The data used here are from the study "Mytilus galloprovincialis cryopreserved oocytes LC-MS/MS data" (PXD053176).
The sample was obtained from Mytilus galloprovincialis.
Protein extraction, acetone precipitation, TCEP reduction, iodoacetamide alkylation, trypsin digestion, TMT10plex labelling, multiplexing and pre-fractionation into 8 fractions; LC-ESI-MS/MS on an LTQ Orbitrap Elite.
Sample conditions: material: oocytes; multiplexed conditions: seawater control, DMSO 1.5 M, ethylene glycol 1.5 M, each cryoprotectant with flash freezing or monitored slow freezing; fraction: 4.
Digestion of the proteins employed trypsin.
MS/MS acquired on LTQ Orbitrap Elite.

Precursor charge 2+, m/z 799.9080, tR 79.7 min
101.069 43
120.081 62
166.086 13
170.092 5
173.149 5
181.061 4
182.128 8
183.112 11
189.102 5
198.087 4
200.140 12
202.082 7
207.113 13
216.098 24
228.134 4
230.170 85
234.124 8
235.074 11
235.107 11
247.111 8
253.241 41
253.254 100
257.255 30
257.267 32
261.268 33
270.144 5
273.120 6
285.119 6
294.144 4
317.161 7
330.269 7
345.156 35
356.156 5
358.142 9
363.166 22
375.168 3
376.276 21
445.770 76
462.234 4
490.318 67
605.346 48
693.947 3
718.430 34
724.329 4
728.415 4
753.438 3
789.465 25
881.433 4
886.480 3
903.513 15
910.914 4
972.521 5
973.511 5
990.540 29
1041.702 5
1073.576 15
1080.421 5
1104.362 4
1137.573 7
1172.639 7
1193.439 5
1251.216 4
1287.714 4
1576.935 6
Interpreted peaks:
y1	376.28
y2	490.32
y3	605.35
y4	718.43
y5	789.47
y6	903.51
y7	990.54
y8	1137.57
b2	235.11
b3	363.17
b4	462.23
y6-NH3	886.48
y7-NH3	973.51
y8-CH4SO	1073.58
y9-CH4SO	1172.64
b3-H2O	345.16
a2	207.11
SNA internal	273.12
QVM(+15.99) internal	375.17
imm Q	101.07
imm F	120.08
tag ion	230.17
Top hit: FSQVM(+15.99)SNALDNK(+229.16) (confidence 99%)
Formula: C65[13C]4H112N17[15N]O23S
Calculated monoisotopic mass: 1597.7973 Da
Share of listed intensity explained: 51%
Bond coverage: 10 of 11
From protein: Small ribosomal subunit protein uS13 (MGAL_10B015393, A0A8B6G0N3)
Protein's organism: Mytilus galloprovincialis